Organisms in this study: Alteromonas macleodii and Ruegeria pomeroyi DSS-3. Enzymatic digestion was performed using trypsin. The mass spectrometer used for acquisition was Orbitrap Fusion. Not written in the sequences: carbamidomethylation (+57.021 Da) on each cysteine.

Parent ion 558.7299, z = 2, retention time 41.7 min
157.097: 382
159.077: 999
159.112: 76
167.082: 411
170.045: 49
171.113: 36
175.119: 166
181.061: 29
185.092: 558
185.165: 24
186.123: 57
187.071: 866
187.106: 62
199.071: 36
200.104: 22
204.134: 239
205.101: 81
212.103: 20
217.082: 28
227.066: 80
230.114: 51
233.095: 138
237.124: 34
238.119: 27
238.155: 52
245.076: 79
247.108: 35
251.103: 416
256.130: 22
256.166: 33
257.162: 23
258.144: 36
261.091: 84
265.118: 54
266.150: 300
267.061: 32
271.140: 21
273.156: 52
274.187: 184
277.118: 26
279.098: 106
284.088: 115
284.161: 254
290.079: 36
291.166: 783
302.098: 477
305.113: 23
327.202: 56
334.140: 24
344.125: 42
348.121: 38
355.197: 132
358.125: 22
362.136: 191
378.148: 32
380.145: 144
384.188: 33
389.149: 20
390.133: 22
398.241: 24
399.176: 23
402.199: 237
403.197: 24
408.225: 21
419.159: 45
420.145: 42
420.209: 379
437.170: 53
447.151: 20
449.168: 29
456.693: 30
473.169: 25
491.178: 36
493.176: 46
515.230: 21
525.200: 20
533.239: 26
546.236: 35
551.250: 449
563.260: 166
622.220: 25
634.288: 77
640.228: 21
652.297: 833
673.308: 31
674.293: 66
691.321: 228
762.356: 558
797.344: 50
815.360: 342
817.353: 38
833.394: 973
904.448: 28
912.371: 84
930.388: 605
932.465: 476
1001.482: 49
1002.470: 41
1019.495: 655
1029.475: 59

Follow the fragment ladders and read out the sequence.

Since the precursor at m/z 558.7299 has charge 2+, its neutral mass is 1115.445 Da.

For the y series, read from the C-terminus and start from water plus a proton (19.018):
y2 204.134: +185.116 = a gap, perhaps G + K
y3 291.166: +87.032 = S
y4 420.209: +129.043 = E
y5 551.250: +131.041 = M
y6 652.297: +101.047 = T
y7 815.360: +163.063 = Y
y8 930.388: +115.028 = D
Mass difference, last y ion to MH+: 186.06 = a gap, perhaps W, or A + D, or E + G

From the N-terminus, the b series, with one proton (1.007) as its origin:
b? 187.071: +186.064 = a gap, perhaps W, or A + D, or E + G
b? 302.098: +115.027 = D

These steps get as far as (186.064 Da)DYTMES(185.116 Da), leaving the gaps open.

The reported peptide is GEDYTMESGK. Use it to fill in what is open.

Gap 186.064 -> GE (186.064)
Gap 185.116 -> GK (185.116)
Total: 1115.444 Da calculated, 1115.445 Da from the precursor.

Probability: 0.99
Matched peaks:
159.077,a_2
186.123,y_2-H2O
187.071,b_2
187.106,y_2-NH3
199.071,internal ES-H2O
204.134,y_2
205.101,internal TM-CO
217.082,internal ES
227.066,internal ED-H2O
233.095,internal TM
237.124,internal YT-CO
245.076,internal ED
247.108,internal YT-H2O
251.103,internal DY-CO
261.091,internal ME
265.118,internal YT
273.156,y_3-H2O
279.098,internal DY
284.088,b_3-H2O
291.166,y_3
302.098,b_3
344.125,internal TME-H2O
348.121,internal MES
362.136,internal TME
380.145,internal DYT
399.176,y_7-H2O²⁺
402.199,y_4-H2O
420.209,y_4
447.151,b_4-H2O
449.168,internal TMES
456.693,y_8-H2O²⁺
525.200,internal YTME
533.239,y_5-H2O
551.250,y_5
634.288,y_6-H2O
652.297,y_6
797.344,y_7-H2O
815.360,y_7
912.371,y_8-H2O
930.388,y_8